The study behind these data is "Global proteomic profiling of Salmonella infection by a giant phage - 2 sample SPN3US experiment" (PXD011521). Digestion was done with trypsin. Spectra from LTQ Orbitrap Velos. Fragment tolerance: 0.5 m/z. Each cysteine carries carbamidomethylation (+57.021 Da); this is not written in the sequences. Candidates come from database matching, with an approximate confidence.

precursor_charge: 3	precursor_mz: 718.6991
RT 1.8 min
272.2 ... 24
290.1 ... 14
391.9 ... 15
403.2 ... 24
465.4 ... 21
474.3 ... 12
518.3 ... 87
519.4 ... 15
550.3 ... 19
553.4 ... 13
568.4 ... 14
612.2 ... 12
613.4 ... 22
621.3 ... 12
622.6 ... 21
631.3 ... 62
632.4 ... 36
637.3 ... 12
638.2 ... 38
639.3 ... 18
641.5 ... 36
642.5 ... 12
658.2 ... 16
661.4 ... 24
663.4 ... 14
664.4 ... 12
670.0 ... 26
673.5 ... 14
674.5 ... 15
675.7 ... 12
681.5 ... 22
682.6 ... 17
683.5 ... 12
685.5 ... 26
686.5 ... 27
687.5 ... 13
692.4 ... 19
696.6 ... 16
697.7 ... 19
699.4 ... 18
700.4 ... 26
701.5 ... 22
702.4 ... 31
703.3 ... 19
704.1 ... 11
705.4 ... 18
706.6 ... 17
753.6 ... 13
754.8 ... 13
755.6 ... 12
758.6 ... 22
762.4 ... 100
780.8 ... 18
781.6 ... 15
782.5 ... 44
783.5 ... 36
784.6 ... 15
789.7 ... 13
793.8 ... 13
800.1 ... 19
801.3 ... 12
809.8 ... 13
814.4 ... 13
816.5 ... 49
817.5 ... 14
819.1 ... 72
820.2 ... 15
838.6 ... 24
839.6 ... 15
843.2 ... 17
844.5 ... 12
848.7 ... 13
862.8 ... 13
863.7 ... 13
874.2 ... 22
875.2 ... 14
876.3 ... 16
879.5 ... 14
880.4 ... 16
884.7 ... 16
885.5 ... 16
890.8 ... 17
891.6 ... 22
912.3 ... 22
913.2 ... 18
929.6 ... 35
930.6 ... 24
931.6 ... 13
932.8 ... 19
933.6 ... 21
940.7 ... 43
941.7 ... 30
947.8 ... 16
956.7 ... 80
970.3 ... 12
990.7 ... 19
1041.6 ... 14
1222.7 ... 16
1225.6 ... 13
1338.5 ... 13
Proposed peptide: EIPQ(deam)VAGSLEEALNALDLDR
Estimated confidence: highly likely
Not ruled out: none in contention
Modifications: deamidation on Q4; Molecular formula: C92H152N24O35; Theoretical neutral mass: 2153.0852 Da; Error: -4.5 ppm; Intensity explained: 36%; Cleavages seen: 11 of 19; Measured neutral mass: 2153.075 Da; Residues the ladder does not order: E1-I2, P3-A6, G7-S8, L9-A12
Fragment matches: b15^2 at 762.4, y4 at 518.3, y18^2 at 956.7, b16^2 at 819.1, y5 at 631.3, y7 at 816.5, y8 at 929.6, y6 at 702.4, y12^2 at 686.5, b13^2 at 670.0, y3 at 403.2, y8 13C at 930.6, y2-18 at 272.2, y14^2 at 758.6, b12^2 or y5-18 at 613.4, b5-18 at 550.3, b19^2 at 990.7, y4 13C at 519.4, b9-17 at 879.5, y2 at 290.1, y7 13C at 817.5, b12 at 1225.6